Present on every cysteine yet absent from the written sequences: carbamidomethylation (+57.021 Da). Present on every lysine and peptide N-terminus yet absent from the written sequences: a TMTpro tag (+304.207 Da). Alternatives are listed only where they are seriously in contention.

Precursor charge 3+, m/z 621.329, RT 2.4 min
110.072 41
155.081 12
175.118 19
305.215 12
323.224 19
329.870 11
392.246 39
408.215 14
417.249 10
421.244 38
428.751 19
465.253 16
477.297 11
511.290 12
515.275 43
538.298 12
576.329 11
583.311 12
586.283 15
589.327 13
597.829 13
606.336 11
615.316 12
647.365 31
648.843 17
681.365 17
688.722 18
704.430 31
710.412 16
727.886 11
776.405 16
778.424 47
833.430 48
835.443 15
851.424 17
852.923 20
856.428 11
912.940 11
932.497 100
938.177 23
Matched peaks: y1 +R = 175.118, y7 = 681.365, y8 +P = 778.424, y9 +G = 835.443, y10 +P = 932.497, y11++ +P = 515.275, b1 +S = 392.246, b3 +PS = 576.329, b4 +A = 647.365, b5 +E = 776.405, b6 +G = 833.430, parent-H2O+++ = 615.316, int. GP = 155.081, whole tag = 305.215
Peptide call: SPSAEGPPGPPSGPAPR (99%)
Formula: C75[13C]7H129N21[15N]2O26; Theoretical neutral mass: 1860.9655 Da; Bonds covered: 10 of 16; Protein's organism: Homo sapiens; Cleavage: one end was not made by the enzyme

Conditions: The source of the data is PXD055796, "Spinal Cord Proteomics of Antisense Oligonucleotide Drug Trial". Origin (species): Homo sapiens. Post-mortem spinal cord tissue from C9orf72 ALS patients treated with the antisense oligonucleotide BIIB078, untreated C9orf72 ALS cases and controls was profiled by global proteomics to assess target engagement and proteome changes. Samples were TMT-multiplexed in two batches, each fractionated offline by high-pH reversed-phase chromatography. The sample: run type: fraction series; material: spinal cord tissue; extract: high-pH reversed-phase peptide fraction; fraction: 54. The protease here was trypsin. Fragmentation: HCD; instrument: Orbitrap Astral.